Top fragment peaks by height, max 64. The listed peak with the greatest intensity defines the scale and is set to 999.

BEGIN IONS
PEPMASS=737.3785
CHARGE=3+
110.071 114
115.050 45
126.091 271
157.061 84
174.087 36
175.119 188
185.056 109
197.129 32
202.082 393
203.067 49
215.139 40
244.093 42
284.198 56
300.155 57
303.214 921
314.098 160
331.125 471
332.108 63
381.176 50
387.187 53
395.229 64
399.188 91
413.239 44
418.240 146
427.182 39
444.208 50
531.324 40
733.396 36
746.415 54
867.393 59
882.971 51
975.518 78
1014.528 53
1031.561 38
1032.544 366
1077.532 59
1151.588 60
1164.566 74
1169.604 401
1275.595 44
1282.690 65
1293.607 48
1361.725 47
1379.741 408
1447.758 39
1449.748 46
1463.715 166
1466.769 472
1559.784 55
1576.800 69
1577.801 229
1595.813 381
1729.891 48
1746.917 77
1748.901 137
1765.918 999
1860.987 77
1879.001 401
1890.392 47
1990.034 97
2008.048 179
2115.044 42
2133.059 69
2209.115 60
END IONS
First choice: no reliable match

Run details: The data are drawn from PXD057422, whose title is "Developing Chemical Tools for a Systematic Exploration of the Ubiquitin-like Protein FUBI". The material is from Homo sapiens. Sample conditions: strain: HEK293T; material: cell lysate pulldown; extract: neutravidin affinity pulldown. The digest was prepared with trypsin. Recorded on Orbitrap Exploris 480. Where isotope peaks gave a fragment's charge, it was converted to its singly charged m/z.